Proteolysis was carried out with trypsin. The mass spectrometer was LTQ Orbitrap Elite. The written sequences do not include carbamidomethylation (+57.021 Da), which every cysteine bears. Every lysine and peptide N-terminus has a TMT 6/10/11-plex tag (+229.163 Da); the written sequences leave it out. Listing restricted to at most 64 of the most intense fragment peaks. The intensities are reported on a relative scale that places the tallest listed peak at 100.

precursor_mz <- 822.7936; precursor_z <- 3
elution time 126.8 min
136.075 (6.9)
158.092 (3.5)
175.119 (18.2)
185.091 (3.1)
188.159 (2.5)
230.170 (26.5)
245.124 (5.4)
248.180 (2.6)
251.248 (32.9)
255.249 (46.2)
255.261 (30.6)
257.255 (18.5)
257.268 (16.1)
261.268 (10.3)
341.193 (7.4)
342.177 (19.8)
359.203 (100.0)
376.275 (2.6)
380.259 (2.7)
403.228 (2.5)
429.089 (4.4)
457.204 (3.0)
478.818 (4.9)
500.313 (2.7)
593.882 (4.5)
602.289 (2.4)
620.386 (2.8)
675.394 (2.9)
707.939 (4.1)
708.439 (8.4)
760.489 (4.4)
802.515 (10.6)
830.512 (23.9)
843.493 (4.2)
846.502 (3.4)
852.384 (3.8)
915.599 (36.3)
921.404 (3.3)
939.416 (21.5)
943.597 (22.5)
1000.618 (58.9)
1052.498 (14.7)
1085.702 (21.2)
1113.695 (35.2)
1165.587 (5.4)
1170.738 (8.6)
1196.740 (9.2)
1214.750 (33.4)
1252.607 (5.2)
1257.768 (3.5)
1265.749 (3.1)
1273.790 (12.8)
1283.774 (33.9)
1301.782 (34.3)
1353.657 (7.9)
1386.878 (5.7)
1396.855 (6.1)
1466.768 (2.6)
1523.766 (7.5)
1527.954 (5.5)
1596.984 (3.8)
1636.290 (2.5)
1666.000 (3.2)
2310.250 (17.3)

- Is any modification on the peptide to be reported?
  None to report.

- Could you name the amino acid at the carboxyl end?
  Arginine (R)

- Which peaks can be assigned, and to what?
  175.119: y1 +R; 359.203: y3 +PS; 602.289: y5 +QD; 852.384: y7 +SY; 939.416: y8 +S; 1052.498: y9 +I; 1165.587: y10 +L; 1252.607: y11 +S; 1353.657: y12 +T; 1523.766: y14 +GI; 830.512: b3 +EKN; 943.597: b4 +I; 1000.618: b5 +G; 1113.695: b6 +I; 1214.750: b7 +T; 1301.782: b8 +S; 707.939: b9(2+) +L; 1527.954: b10 +I; 158.092: y1-17; 245.124: y2-17; 341.193: y3-18; 342.177: y3-17; 457.204: y4-17; 921.404: y8-18; 1196.740: b7-18; 1283.774: b8-18; 1396.855: b9-18; 1596.984: b11-18; 802.515: a3; 915.599: a4; 1085.702: a6; 1273.790: a8; 185.091: PS internal; 136.075: immonium Y; 230.170: tag ion

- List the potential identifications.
  EKNIGITSLISSYQDPSR
Confidence in the match: high, 99%
Not ruled out: none found

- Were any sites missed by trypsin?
  1 left uncut: after K2.

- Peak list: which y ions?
  y1, y3, y5, y7, y8, y9, y10, y11, y12 and y14.

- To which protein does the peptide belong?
  CD209 antigen-like protein A (A0A3Q2G6W0), residues 209 to 226.